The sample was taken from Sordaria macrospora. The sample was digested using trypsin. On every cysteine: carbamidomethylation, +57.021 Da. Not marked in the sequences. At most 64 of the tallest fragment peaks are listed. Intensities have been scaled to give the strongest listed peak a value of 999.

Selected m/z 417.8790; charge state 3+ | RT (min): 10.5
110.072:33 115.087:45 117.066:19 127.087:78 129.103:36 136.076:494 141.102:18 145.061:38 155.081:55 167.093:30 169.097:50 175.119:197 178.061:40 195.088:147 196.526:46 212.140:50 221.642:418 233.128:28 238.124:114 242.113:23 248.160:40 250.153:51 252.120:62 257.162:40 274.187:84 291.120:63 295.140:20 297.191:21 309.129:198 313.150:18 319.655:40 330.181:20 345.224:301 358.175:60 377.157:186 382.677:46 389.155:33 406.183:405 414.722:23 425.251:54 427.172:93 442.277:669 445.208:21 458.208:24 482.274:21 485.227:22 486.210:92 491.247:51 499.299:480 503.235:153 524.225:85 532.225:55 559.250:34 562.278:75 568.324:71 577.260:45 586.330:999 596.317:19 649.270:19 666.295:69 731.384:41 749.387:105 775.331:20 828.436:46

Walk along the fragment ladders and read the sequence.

The neutral mass of the precursor (m/z 417.8790, 3+) is 1250.615 Da.

y series | from C-terminus | start H2O + H+ (19.018):
y1 175.119: +156.101 = R
y2 274.187: +99.068 = V
y3 345.224: +71.037 = A
y4 442.277: +97.053 = P
y5 499.299: +57.022 = G
y6 586.330: +87.031 = S
y7 749.387: +163.057 = Y
Whole peptide (MH+) minus the last y ion: 502.24 = a stretch that the mass alone does not identify

b ladder, read from the N-terminal end, beginning with a proton (1.007):
b2 195.088: +194.081 = a gap (could be G + H, in either order)
b3 309.129: +114.041 = N
b4 406.183: +97.054 = P
b5 503.235: +97.052 = P
b6 666.295: +163.060 = Y

That gives [194.081 Da]NPPYSGPAVR; these steps do not settle the rest.

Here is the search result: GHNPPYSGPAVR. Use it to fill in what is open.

- GH: calculated 194.080, observed 194.081
The whole peptide comes to 1250.616 Da, against 1250.615 measured.

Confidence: confident
Peak identities: 110.07 imm. H; 117.07 SG-28 internal; 127.09 GP-28 internal; 136.08 imm. Y; 141.10 PA-28 internal; 145.06 SG internal; 155.08 GP internal; 167.09 a2; 169.10 PA internal; 175.12 y1; 195.09 b2; 221.64 y4^2; 242.11 SGP internal; 250.15 y5^2; 252.12 b5^2; 257.16 y2-17; 274.19 y2; 291.12 b3-18; 309.13 b3; 313.15 SGPA internal; 345.22 y3; 358.18 PPY internal; 389.16 b4-17; 406.18 b4; 414.72 y8-18^2; 425.25 y4-17; 442.28 y4; 445.21 PPYS internal; 482.27 y5-17; 485.23 b5-18; 486.21 b5-17; 499.30 y5; 503.24 b5; 568.32 y6-18; 586.33 y6; 649.27 b6-17; 666.30 b6; 731.38 y7-18; 749.39 y7; 828.44 y8-18